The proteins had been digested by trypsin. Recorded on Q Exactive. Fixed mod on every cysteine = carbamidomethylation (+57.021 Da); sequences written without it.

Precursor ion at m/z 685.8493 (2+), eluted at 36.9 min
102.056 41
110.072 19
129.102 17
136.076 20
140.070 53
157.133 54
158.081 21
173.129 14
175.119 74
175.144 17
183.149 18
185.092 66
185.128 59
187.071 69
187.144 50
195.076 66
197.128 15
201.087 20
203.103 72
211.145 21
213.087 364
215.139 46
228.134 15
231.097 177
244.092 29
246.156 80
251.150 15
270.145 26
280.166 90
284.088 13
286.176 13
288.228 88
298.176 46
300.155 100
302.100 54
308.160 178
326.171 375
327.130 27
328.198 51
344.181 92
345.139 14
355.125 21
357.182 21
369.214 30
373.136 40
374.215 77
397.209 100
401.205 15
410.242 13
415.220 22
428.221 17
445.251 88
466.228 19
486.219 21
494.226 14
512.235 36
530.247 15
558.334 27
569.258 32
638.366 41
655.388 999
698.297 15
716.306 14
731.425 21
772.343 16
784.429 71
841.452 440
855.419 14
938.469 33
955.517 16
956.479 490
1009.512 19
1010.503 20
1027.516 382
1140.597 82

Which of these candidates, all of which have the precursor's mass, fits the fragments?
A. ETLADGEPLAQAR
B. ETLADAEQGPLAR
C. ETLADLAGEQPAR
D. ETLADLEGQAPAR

(A)
Per candidate, the matched b and y ions number 17 for A, 10 for B, 10 for C and 10 for D.

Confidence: secure, 99%
Interpreted peaks:
ion	m/z
a1	102.056
LA-CO internal	157.133
y1	175.119
PL-CO internal	183.149
LA internal	185.128
AD internal	187.071
TL-CO internal	187.144
TL-H2O internal	197.128
a2	203.103
PL internal	211.145
b2-H2O	213.087
TL internal	215.139
b2	231.097
ADG internal	244.092
y2	246.156
DGE-H2O internal	284.088
TLA internal	286.176
LAD internal	300.155
DGE internal	302.100
b3-H2O	326.171
y6 2+	328.198
b3	344.181
ADGE internal	373.136
y3	374.215
b4-H2O	397.209
TLAD internal	401.205
PLAQ internal	410.242
b4	415.220
y4-NH3	428.221
y4	445.251
b5-H2O	512.235
b5	530.247
y5	558.334
b6-H2O	569.258
y6-NH3	638.366
y6	655.388
b7-H2O	698.297
b7	716.306
y7	784.429
y8	841.452
y9-H2O	938.469
y9	956.479
y10-H2O	1009.512
y10	1027.516
y11	1140.597